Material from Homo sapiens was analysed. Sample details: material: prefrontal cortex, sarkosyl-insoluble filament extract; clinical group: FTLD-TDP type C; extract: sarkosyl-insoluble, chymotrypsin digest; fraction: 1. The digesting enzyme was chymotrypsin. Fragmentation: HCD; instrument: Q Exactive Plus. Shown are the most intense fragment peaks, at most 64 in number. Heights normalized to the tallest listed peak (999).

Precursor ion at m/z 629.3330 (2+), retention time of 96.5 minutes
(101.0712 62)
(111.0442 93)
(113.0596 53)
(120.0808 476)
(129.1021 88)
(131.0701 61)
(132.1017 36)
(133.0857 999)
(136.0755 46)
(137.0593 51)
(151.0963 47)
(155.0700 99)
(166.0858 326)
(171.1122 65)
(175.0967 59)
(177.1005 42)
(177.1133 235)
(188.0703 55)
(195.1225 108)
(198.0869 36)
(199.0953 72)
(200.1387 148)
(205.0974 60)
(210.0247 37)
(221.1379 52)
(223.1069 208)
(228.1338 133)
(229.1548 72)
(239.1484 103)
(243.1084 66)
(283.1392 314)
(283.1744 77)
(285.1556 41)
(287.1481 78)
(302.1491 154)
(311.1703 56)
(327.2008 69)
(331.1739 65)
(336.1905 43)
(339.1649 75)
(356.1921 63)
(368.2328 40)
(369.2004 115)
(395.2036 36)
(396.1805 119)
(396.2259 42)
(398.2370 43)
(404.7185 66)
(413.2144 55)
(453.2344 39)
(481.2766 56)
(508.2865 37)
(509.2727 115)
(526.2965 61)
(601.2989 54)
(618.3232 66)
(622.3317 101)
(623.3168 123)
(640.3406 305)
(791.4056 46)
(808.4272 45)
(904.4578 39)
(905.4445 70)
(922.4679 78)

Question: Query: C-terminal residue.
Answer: Phenylalanine [F].

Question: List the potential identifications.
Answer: QNLGINPANIGF
How sure: 99%

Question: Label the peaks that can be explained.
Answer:
101.07: a1
120.08: F immonium
166.09: y1
205.10: y2-H2O
223.11: y2
243.11: b2
283.14: int. NPA
285.16: int. NLG
336.19: y3
339.16: b3-NH3
356.19: b3
395.20: b4-H2O
396.23: int. INPA
398.24: int. NLGI
413.21: b4
508.29: b5-H2O
509.27: b5-NH3
526.30: b5
601.30: y6-NH3
618.32: y6
622.33: b6-H2O
623.32: b6-NH3
640.34: b6
791.41: b8-NH3
808.43: b8
904.46: b9-H2O
905.44: b9-NH3
922.47: b9

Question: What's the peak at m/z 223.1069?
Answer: Identity of m/z 223.1069: y2 - the last 2 residues (GF), charge 1+.

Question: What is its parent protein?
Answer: Clathrin heavy chain 2 (CLTCL1, P53675), residues 16 to 27; it is shared, with other genes numbering 1.

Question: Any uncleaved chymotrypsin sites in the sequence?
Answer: 1 altogether: after L3.

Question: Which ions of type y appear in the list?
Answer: y1, y2, y3 and y6.